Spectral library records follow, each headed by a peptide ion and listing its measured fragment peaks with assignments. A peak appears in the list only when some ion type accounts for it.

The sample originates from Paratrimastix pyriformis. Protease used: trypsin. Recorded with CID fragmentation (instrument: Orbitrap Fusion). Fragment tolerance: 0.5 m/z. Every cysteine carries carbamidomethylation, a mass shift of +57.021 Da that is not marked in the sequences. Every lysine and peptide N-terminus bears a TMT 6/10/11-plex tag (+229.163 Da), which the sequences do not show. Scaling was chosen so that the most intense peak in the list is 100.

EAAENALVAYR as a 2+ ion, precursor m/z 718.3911
1261.7 (22) b10, 1233.8 (6) a10, 1098.7 (59) b9, 1077.7 (100) y10, 1027.6 (71) b8, 1007.7 (7) y9+i
1006.6 (57) y9, 935.5 (49) y8, 816.5 (10) b6+i, 815.4 (80) b6, 806.5 (73) y7, 789.5 (7) y7-NH3
787.5 (8) a6, 744.2 (28) b5, 709.5 (99) precursor-H2O²⁺, 692.4 (21) y6, 630.3 (50) b4, 602.3 (13) a4
508.2 (12) y4, 501.3 (41) b3, 430.2 (44) b2, 402.3 (13) a2, 392.3 (16) y3-NH3, 359.2 (90) b1
338.3 (8) y2, 331.3 (33) a1, 321.2 (14) y2-NH3
Posterior probability: 99%

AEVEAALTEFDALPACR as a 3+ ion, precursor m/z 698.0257
1143.6 (2) b9, 1078.6 (1) y9, 1014.6 (3) b8, 950.5 (1) y8+i, 949.5 (7) y8, 913.7 (15) b7
802.5 (7) y7, 800.4 (7) b6, 795.5 (91) b13²⁺, 786.5 (3) b13-H2O²⁺, 738.9 (76) b12²⁺, 703.5 (4) b11²⁺
687.3 (4) y6, 645.9 (12) b10²⁺, 616.5 (13) y5, 572.3 (6) b9²⁺, 563.5 (23) b9-H2O²⁺, 507.9 (4) b8²⁺
504.3 (8) y4+i, 503.2 (100) y4, 498.9 (9) b8-H2O²⁺
Posterior probability: 99%

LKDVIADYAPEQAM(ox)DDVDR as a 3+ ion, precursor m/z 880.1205
1448.0 (12) b9, 1426.7 (6) y12+i, 1425.6 (8) y12, 1263.7 (4) y11+i, 1262.7 (9) y11, 1213.8 (3) b7
1192.6 (22) y10+i, 1191.6 (33) y10, 1098.7 (3) b6, 1094.5 (3) y9, 1068.4 (3) b15²⁺, 965.4 (4) y8
901.6 (4) b12²⁺, 837.5 (14) y7 or b11²⁺, 773.3 (4) b10²⁺, 724.7 (100) b9²⁺, 689.4 (27) b8²⁺, 631.8 (4) y11²⁺
607.5 (84) b7²⁺, 596.5 (26) y10²⁺, 550.0 (9) b6²⁺, 514.7 (10) b5²⁺, 504.2 (3) y4, 408.2 (23) b3²⁺
Posterior probability: 99%